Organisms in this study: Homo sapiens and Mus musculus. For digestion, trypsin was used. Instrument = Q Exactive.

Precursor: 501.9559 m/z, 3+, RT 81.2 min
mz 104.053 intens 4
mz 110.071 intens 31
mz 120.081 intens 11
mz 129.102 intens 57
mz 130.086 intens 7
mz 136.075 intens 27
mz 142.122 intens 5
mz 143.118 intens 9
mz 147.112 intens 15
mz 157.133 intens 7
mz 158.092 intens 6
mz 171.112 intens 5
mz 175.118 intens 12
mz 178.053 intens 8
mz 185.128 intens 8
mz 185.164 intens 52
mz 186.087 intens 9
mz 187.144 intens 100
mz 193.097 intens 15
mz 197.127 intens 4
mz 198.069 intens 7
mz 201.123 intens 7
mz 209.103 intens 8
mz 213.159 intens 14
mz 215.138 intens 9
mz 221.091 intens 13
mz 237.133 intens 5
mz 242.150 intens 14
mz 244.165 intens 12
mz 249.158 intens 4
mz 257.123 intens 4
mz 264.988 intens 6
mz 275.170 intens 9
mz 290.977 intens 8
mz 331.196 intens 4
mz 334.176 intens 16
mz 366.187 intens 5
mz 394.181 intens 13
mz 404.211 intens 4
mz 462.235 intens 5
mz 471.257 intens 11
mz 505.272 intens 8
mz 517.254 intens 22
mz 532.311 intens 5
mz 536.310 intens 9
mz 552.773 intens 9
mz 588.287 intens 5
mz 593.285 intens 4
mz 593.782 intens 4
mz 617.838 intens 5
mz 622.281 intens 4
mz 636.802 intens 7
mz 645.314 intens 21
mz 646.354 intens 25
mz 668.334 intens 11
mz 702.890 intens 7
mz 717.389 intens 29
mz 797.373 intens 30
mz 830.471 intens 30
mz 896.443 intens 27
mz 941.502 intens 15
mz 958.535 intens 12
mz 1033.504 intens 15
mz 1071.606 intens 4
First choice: VLGYIQLGQKEGAK (0.99)
Formula: C68H114N18O20; Monoisotopic mass: 1502.8457 Da; Error: +0.1 ppm; Explained intensity: 42%; Taxon: Homo sapiens; Measured neutral mass: 1502.846 Da; Residues the ladder does not order: G8-Q9, G12-A13
Interpreted peaks:
y1-H2O 129.102
y1-NH3 130.086
imm. Y 136.075
y1 147.112
a2 185.164
y2-NH3 201.123
b2 213.159
y3 275.170
internal-LGY 334.176
y4 404.211
internal-GYIQ 462.235
y9-NH3^2+ 471.257
y5 532.311
y10^2+ 536.310
y11^2+ 617.838
y12^2+ 646.354
y13^2+ 702.890
y7 717.389
y8 830.471
y9-NH3 941.502
y9 958.535
y10 1071.606